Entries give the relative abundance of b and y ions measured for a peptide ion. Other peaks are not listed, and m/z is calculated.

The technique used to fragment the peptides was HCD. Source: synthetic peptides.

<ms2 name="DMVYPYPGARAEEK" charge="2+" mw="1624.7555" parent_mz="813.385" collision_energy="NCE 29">
<mz>1280.627 1117.564 1020.511 857.448 755.872 640.817 559.285 509.206 429.227 346.143 276.155 247.075 147.113</mz>
<height>22 100 10 36 8 27 33 3 11 59 3 53 3</height>
<label>"y11" "y10" "y9" "y8" "y13++" "y11++" "y10++" "b4" "y8++" "b3" "y2" "b2" "y1"</label>
</ms2>

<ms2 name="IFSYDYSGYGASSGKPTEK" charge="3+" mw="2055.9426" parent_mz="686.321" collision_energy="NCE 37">
<mz>1546.702 1431.675 1268.612 1181.580 1124.558 961.495 904.473 833.436 746.404 716.341 659.372 634.810 602.351 591.293 562.783 481.251 474.256 452.740 417.222 377.203 373.706 348.192 276.155 261.160 147.113</mz>
<height>4 4 21 18 10 46 13 34 20 6 17 9 9 7 5 6 100 2 3 12 2 10 11 40 18</height>
<label>"y15" "y14" "y13" "y12" "y11" "y10" "y9" "y8" "y7" "y14++" "y6" "y13++" "y5" "y12++" "y11++" "y10++" "y4" "y9++" "y8++" "y3" "y7++" "b3" "y2" "b2" "y1"</label>
</ms2>

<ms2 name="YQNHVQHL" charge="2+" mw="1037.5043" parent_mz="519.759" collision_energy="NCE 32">
<mz>907.417 875.448 770.358 747.390 642.299 633.347 543.231 496.288 454.212 438.228 406.172 397.219 385.683 374.198 317.177 292.129 269.161 132.102</mz>
<height>7 9 67 82 42 37 32 35 35 15 12 28 2 20 10 66 100 6</height>
<label>"b7" "y7" "b6" "y6" "b5" "y5" "b4" "y4" "b7++" "y7++" "b3" "y3" "b6++" "y6++" "y5++" "b2" "y2" "y1"</label>
</ms2>

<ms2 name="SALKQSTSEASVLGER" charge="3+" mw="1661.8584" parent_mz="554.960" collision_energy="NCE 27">
<mz>1189.606 1090.537 1003.505 947.479 932.468 860.447 803.426 752.902 731.405 716.394 696.360 660.367 651.849 615.346 595.307 573.336 568.283 545.772 528.314 502.256 474.267 466.738 402.217 400.255 366.206 361.183 358.701 330.687 304.162 287.171 272.160 237.637 175.119 159.076</mz>
<height>4 7 7 9 13 9 10 11 41 15 6 75 3 5 3 32 2 14 5 13 100 17 2 1 2 76 1 3 4 4 5 1 9 17</height>
<label>"b12" "b11" "b10" "y9" "b9" "y8" "b8" "y14++" "y7" "b7" "y13++" "y6" "b13++" "b6" "b12++" "y5" "y11++" "b11++" "b5" "b10++" "y4" "b9++" "b8++" "b4" "y7++" "y3" "b7++" "y6++" "y2" "y5++" "b3" "y4++" "y1" "b2"</label>
</ms2>

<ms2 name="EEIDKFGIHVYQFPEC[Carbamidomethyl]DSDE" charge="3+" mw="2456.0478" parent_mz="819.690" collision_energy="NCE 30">
<mz>1606.790 1459.722 1331.663 1168.600 1155.505 1069.531 1054.475 998.341 996.962 932.472 916.946 852.425 851.272 819.388 803.899 762.367 754.220 730.364 666.335 625.177 615.298 584.803 535.269 487.203 465.146 372.177 350.119 263.087 259.092 148.060</mz>
<height>12 9 9 17 2 12 3 7 3 10 9 3 49 8 31 9 1 43 21 16 5 18 31 6 7 6 18 99 63 100</height>
<label>"b13" "b12" "b11" "b10" "b19++" "b9" "b17++" "y8" "b16++" "b8" "b15++" "b14++" "y7" "b7" "b13++" "b6" "y6" "b12++" "b11++" "y5" "b5" "b10++" "b9++" "b4" "y4" "b3" "y3" "y2" "b2" "y1"</label>
</ms2>

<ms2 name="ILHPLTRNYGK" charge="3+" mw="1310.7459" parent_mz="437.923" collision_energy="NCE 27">
<mz>948.526 851.473 738.389 637.342 599.838 583.327 554.817 543.296 474.767 473.285 426.240 369.698 367.198 364.234 227.175 204.134 147.113</mz>
<height>27 7 6 1 12 2 1 64 100 1 2 1 1 17 7 2 3</height>
<label>"y8" "y7" "y6" "y5" "y10++" "b10++" "b9++" "y9++" "y8++" "b8++" "y7++" "y6++" "y3" "b3" "b2" "y2" "y1"</label>
</ms2>

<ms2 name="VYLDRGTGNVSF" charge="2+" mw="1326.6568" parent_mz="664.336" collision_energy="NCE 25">
<mz>1228.596 1162.585 1075.553 1065.532 976.485 952.448 862.442 837.421 805.420 704.373 647.351 624.299 614.801 581.796 538.280 533.270 523.251 491.250 488.746 466.230 376.223 352.187 263.139 253.118 166.086</mz>
<height>7 21 100 42 71 16 7 3 12 2 8 2 2 26 27 2 7 2 35 5 4 3 30 88 43</height>
<label>"y11" "b11" "b10" "y10" "b9" "y9" "b8" "y8" "b7" "b6" "b5" "y6" "y11++" "b11++" "b10++" "y10++" "y5" "b4" "b9++" "y4" "b3" "y3" "b2" "y2" "y1"</label>
</ms2>

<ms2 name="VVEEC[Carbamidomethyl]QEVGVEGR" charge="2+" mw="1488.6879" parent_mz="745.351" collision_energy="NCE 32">
<mz>1390.627 1291.558 1162.516 1033.473 1030.451 874.361 873.442 745.384 695.817 617.260 616.341 581.761 517.273 460.251 457.229 361.183 328.187 232.140 199.144 175.119</mz>
<height>4 63 49 60 3 9 41 62 1 2 54 1 100 10 8 38 19 29 54 5</height>
<label>"y12" "y11" "y10" "y9" "b9" "b7" "y8" "y7" "y12++" "b5" "y6" "y10++" "y5" "y4" "b4" "y3" "b3" "y2" "b2" "y1"</label>
</ms2>

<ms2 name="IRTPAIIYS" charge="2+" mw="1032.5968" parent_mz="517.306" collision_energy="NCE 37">
<mz>928.561 765.498 652.414 539.330 371.240 326.711 270.192 269.113 234.650 106.050</mz>
<height>2 55 100 29 4 1 3 27 1 6</height>
<label>"b8" "b7" "b6" "b5" "b3" "b6++" "b2" "y2" "b4++" "y1"</label>
</ms2>

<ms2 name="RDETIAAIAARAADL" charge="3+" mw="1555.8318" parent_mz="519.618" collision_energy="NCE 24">
<mz>942.537 871.500 870.468 800.462 757.384 713.376 687.378 686.347 655.862 620.344 616.341 615.310 584.825 545.304 506.775 502.226 471.256 435.738 400.735 389.203 379.196 344.193 343.677 318.166 308.158 247.129 132.102</mz>
<height>4 14 8 20 87 55 100 38 63 8 54 26 12 9 1 11 7 19 15 2 34 9 25 1 4 22 20</height>
<label>"y10" "y9" "b8" "y8" "b7" "b14++" "y7" "b6" "b13++" "b12++" "y6" "b5" "b11++" "y5" "b10++" "b4" "b9++" "b8++" "y8++" "y4" "b7++" "y7++" "b6++" "y3" "b5++" "y2" "y1"</label>
</ms2>

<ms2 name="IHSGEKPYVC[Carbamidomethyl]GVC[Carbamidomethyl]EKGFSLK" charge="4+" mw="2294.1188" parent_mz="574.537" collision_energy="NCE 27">
<mz>979.479 968.487 822.400 808.456 773.873 744.342 728.019 717.012 692.342 682.333 664.327 653.322 652.341 650.306 642.807 634.315 614.793 586.282 562.792 551.319 548.602 524.246 484.747 456.732 340.211 338.182 260.197 251.150 147.113</mz>
<height>4 5 17 2 5 2 8 3 11 100 6 25 5 3 11 5 2 2 3 7 17 4 3 3 2 5 2 46 12</height>
<label>"y17++" "y8" "y14++" "y7" "y13++" "b13++" "y19+++" "b19+++" "y12++" "y18+++" "b12++" "y17+++" "b6" "b17+++" "y11++" "y16+++" "b11++" "b10++" "y10++" "y5" "y14+++" "b5" "y8++" "b8++" "y6++" "b3" "y2" "b2" "y1"</label>
</ms2>

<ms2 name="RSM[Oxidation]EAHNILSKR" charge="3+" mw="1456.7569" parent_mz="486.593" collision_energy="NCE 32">
<mz>730.457 616.414 591.255 520.218 503.330 434.262 421.682 364.661 175.119</mz>
<height>75 68 56 37 100 28 98 79 74</height>
<label>"y6" "y5" "b5" "b4" "y4" "y7++" "b7++" "b6++" "y1"</label>
</ms2>

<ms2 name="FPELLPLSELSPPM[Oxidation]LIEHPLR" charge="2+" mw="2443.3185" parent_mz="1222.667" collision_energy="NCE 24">
<mz>1923.018 1844.994 1634.857 1547.825 1418.782 1305.698 1226.667 1218.666 1139.635 1100.606 1036.085 1026.551 979.543 923.001 897.508 810.476 651.357 600.339 522.315 487.255 385.256 374.171 175.119</mz>
<height>8 89 12 22 21 40 53 100 17 14 18 25 13 86 12 14 19 99 20 25 28 14 12</height>
<label>"b17" "y16" "y14" "y13" "y12" "y11" "b11" "y10" "b10" "y19++" "y18++" "b9" "y17++" "y16++" "b8" "b7" "y5" "b5" "y4" "b4" "y3" "b3" "y1"</label>
</ms2>

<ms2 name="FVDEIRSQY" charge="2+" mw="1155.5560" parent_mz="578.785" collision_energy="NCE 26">
<mz>1009.495 975.489 910.427 847.431 795.400 760.399 666.357 604.298 553.273 505.251 491.214 488.248 397.172 362.171 310.140 247.144 182.081</mz>
<height>9 5 100 1 10 2 11 1 9 1 4 2 1 6 1 23 4</height>
<label>"y8" "b8" "y7" "b7" "y6" "b6" "y5" "b5" "y4" "y8++" "b4" "b8++" "y3" "b3" "y2" "b2" "y1"</label>
</ms2>